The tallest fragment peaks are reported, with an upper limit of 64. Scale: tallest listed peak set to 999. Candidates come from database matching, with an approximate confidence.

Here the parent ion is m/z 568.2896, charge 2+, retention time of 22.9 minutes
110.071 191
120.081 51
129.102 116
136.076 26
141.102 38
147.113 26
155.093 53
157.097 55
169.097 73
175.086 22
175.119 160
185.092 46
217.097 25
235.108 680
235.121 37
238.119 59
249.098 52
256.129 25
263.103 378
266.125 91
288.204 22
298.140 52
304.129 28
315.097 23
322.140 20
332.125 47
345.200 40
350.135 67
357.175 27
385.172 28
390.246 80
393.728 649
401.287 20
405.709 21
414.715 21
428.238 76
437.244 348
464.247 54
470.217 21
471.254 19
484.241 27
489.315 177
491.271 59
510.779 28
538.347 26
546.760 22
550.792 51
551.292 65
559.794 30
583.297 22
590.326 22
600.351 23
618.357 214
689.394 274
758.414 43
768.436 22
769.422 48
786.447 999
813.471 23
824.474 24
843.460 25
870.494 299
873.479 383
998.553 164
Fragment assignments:
y1+: 175.12
y3+: 390.25
y4+: 489.32
y5+: 618.36
y6+: 689.39
y6++: 345.20
y7+: 786.45
y7++: 393.73
y8+: 873.48
y8++: 437.24
y9++: 510.78
b2+: 263.10
b3+: 350.14
y5-H2O+: 600.35
y7-H2O+: 768.44
y7-NH3+: 769.42
y8-H2O++: 428.24
b3-H2O+: 332.13
a2+: 235.11
a3+: 322.14
internal PA-CO: 141.10
internal SP-CO: 157.10
internal PA: 169.10
internal SP: 185.09
internal SPA-H2O: 238.12
internal SPA: 256.13
internal PAE: 298.14
internal SPAE: 385.17
internal PAEVS: 484.24
imm F: 120.08
Shortlist:
- DFSPAEVSKR	0.99
Modifications: none
Calculated monoisotopic mass: 1134.5669 Da
Bonds covered: 8 of 9
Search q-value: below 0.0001
Precursor neutral mass: 1134.565 Da
Order not fixed by the main ion series: S8-K9

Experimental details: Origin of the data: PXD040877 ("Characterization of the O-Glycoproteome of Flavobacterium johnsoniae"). The sample originates from Flavobacterium johnsoniae UW101. Enzyme: trypsin. Spectra from Orbitrap Fusion Lumos.